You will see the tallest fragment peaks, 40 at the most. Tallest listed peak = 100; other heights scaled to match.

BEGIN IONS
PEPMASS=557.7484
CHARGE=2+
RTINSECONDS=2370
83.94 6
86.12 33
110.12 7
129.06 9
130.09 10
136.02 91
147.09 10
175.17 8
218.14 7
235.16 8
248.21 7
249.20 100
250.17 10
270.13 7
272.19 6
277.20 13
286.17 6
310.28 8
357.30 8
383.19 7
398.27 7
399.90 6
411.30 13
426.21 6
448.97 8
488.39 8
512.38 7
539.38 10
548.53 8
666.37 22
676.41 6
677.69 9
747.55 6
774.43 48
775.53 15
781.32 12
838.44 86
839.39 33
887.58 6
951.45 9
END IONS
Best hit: YIGDWM(ox)DAK
Assignment confidence: firm, 99%
Also possible: none in contention
Modifications: oxidation on M6
Elemental formula: C50H71N11O16S
Calculated monoisotopic mass: 1113.4801 Da
Mass error: +1.9 ppm
Explained intensity: 50%
Cleavages seen: 6 of 8
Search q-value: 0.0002
Taxon: Toxoplasma gondii
Ion assignments: 147.09 is y1, 218.14 is y2, 666.37 is y5, 781.32 is y6, 838.44 is y7, 951.45 is y8, 277.20 is b2, 129.06 is y1-H2O, 130.09 is y1-NH3, 249.20 is a2, 86.12 is imm. L/I, 839.39 is y7 isotope

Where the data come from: Biological source: Toxoplasma gondii. The peptides result from digestion with trypsin. What were the spectra measured on? Orbitrap Eclipse. Fragment tolerance: 0.5 m/z.